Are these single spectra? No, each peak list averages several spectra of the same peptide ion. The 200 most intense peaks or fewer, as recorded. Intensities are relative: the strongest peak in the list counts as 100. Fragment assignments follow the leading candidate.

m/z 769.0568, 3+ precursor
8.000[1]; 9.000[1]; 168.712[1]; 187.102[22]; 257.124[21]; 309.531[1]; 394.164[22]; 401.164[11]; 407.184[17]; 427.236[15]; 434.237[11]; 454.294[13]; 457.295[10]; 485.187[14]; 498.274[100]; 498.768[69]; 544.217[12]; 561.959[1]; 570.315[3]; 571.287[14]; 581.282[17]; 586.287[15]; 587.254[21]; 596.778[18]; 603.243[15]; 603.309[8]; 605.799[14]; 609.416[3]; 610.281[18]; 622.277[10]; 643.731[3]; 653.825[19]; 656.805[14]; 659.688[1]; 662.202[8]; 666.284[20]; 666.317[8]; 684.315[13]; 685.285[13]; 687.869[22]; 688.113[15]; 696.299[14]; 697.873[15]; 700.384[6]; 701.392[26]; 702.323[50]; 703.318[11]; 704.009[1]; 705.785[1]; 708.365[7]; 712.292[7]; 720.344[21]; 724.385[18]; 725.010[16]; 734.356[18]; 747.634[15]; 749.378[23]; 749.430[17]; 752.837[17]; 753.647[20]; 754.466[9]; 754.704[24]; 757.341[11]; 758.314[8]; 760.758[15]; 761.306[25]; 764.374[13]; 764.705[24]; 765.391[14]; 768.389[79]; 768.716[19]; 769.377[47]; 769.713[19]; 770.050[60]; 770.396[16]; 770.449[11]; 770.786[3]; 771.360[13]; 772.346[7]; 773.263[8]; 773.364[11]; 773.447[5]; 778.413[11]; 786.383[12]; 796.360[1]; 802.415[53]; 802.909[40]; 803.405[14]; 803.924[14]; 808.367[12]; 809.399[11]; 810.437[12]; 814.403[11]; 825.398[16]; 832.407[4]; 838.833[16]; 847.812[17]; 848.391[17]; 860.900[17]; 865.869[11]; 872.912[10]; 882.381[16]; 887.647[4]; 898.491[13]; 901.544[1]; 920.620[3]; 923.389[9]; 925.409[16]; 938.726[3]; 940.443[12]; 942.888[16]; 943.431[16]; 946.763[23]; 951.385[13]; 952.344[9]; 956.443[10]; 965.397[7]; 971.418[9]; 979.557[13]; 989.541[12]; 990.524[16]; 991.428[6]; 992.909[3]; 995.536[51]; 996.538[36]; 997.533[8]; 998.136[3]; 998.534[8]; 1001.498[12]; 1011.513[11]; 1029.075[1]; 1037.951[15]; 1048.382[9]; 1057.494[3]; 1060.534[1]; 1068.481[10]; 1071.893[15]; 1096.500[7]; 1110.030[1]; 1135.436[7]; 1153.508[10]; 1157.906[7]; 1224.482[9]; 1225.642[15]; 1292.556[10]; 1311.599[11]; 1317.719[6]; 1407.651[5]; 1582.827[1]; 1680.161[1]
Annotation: 187.102 [a2]; 401.164 [b4]; 498.274 [y9++]; 498.768 [y9++ M+1]; 684.315 [b7-H2O]; 687.869 [y13-NH3++]; 700.384 [y6]; 702.323 [b7]; 703.318 [b7 M+1]; 802.415 [y15++]; 802.909 [y15++ M+1]; 803.405 [y15++ M+2]; 898.491 [y8]; 943.431 [a10]; 971.418 [b10]; 995.536 [y9]; 996.538 [y9 M+1]; 997.533 [y9 M+2]; 998.534 [y9 M+3]; 1001.498 [y19-H2O++]; 1068.481 [b11]; 1317.719 [y12-NH3]; 1407.651 [b14]
Candidate: DVADTSLPDGPIEPPTPLSEVR
How sure: highly likely, 90%
Molecular formula: C100H161N25O37; Monoisotopic mass: 2304.1485 Da; Share of listed intensity explained: 27%; Cleavages seen: 7 of 21; Stretches of unproven order: D1-D4, T5-L7, P8-G10, I12-E13, P15-T16, P17-R22

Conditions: Sample species: Zea mays. Fragmentation: CID.